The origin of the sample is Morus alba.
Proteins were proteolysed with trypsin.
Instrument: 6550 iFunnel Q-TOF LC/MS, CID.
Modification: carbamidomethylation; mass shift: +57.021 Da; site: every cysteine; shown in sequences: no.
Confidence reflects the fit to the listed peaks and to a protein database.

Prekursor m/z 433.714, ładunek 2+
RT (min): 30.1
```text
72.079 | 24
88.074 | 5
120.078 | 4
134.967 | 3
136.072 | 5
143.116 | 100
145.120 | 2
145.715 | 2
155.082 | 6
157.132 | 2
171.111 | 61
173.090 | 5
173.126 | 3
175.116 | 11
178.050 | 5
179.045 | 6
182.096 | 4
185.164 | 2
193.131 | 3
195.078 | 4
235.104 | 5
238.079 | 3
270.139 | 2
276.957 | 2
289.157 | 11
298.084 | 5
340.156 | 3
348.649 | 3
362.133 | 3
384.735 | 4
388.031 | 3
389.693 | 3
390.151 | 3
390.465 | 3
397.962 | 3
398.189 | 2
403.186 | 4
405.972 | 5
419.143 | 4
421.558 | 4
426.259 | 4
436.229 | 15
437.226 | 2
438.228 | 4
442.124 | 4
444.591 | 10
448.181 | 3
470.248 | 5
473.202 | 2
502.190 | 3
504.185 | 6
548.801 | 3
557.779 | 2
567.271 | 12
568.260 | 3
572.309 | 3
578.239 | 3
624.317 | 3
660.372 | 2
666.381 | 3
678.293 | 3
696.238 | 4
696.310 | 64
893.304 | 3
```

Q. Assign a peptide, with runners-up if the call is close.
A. AVEMFNR
Confidence: confident

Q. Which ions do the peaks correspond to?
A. {"72.08": "imm. V", "120.08": "imm. F", "143.12": "a2", "171.11": "b2", "175.12": "y1", "289.16": "y2", "398.19": "y6²⁺", "436.23": "y3", "567.27": "y4", "678.29": "y5-H2O", "696.31": "y5"}

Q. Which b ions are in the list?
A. b2.

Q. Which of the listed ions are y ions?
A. y1, y2, y3, y4, y5 and y6.